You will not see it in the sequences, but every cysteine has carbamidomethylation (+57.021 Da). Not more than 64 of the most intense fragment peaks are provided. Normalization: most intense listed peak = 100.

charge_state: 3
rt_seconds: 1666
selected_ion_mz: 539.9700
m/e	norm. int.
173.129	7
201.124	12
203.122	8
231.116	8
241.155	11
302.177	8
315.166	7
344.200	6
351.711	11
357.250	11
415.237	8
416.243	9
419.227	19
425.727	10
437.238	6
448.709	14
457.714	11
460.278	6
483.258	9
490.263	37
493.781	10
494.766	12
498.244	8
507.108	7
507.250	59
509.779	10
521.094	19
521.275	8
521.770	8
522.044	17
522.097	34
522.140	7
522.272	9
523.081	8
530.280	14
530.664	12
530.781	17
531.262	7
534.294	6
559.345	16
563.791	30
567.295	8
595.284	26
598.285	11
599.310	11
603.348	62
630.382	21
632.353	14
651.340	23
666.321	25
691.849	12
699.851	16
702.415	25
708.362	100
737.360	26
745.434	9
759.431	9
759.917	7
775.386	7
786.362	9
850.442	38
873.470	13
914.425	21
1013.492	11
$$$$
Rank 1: VPNHAIINEAVEIAK, firm
Mods: none | Chemical formula: C72H120N20O22 | Calculated mass: 1616.8886 Da | Bond coverage: 7 of 14 | Neutral mass: 1616.888 Da | Order not fixed by the main ion series: P2-I6, E12-K15
Ions assigned: y6 (630.382) | b10(2+)+i (530.781) | y5 (559.345) | b10(2+) (530.280) | b6 (632.353) | y8 (873.470) | y2-NH3 (201.124) | b9(2+) (494.766) | y9(2+) (493.781) | y7 (759.431) | b7 (745.434) | b10-NH3(2+) (521.770) | b10-H2O(2+) (521.275) | y14(2+) (759.917) | y4 (460.278) | precursor-NH3(3+) (534.294) | y8(2+) (437.238)

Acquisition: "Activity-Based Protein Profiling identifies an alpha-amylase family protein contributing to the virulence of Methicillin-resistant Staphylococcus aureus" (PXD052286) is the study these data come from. Source organism: Staphylococcus aureus. Live cells labelled with biotinylated probes (2 µM) or DMSO, lysed in RIPA, streptavidin enrichment, on-bead trypsin digestion, C18 cleanup; nanoLC C18 60 min gradient, Orbitrap Exploris 480 DDA Top20; Proteome Discoverer 2.5. Sample details: strain: USA300 JE2; material: cells; medium: tryptic soy agar with 100 mM MgCl2; time: 24 h growth; extract: streptavidin enrichment of probe-labelled proteins. Digestion: trypsin. Fragmented using CID.